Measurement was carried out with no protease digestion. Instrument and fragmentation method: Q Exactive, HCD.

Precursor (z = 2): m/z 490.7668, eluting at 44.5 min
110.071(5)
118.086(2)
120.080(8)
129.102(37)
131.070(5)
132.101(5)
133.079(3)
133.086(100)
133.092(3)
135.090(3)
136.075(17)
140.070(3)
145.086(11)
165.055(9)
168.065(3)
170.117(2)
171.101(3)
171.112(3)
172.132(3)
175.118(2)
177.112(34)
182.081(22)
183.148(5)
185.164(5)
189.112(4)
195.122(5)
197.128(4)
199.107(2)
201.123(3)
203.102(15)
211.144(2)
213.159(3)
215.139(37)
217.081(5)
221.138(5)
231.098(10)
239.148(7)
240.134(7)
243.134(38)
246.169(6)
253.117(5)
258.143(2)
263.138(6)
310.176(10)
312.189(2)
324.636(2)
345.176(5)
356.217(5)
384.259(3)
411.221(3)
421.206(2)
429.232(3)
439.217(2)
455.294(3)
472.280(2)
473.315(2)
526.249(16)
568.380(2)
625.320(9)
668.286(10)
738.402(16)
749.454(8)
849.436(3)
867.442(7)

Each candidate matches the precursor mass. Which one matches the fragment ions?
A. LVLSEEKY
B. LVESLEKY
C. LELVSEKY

The answer is C. Matches among the b and y ions: 5 for A, 6 for B and 9 for C.

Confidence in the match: very high, 99%
Ion assignments:
- 136.075: Imm-Y
- 182.081: y1
- 215.139: a2
- 243.134: b2
- 310.176: y2
- 345.176: int SEK
- 356.217: b3
- 421.206: y3-H2O
- 429.232: int ELVS
- 439.217: y3
- 526.249: y4
- 625.320: y5
- 738.402: y6
- 849.436: y7-H2O
- 867.442: y7